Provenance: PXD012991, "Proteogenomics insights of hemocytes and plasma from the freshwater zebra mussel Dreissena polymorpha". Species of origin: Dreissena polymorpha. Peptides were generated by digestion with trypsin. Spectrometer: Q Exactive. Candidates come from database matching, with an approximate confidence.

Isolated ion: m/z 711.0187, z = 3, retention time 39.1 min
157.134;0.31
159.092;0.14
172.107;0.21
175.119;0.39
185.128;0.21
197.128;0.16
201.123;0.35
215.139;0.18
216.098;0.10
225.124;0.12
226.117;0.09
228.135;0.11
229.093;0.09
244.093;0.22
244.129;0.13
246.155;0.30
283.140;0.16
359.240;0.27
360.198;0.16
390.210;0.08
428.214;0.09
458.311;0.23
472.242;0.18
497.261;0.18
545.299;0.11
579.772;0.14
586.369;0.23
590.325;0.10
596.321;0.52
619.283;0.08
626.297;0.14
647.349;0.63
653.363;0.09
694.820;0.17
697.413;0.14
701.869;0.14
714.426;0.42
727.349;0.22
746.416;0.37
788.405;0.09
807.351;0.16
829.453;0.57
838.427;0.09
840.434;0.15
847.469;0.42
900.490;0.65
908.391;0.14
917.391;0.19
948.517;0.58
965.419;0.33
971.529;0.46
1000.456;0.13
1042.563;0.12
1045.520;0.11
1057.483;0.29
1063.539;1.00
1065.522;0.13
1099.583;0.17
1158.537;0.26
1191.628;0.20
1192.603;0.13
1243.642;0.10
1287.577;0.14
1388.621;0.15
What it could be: {"ALNEGSSQTGSGAAADQQVLAR": "99%"}
Modified residues: none; Elemental formula: C85H143N29O35; Precursor error: +1.9 ppm; Matched intensity: 31%; Backbone bonds with an ion: 14 of 21; Source protein: Translation elongation factor EF1B beta/delta subunit guanine nucleotide exchange domain-containing protein (DPMN_124029, A0A9D4GVE3); Taxon: Dreissena polymorpha; Neutral mass: 2130.034 Da
Fragment annotation:
  157.134 a2+
  175.119 y1+
  185.128 b2+
  216.098 internal-SGA
  246.155 y2+
  359.240 y3+
  428.214 b4+
  458.311 y4+
  586.369 y5+
  714.426 y6+
  829.453 y7+
  900.490 y8+
  971.529 y9+
  1042.563 y10+
  1099.583 y11+
  1243.642 y13+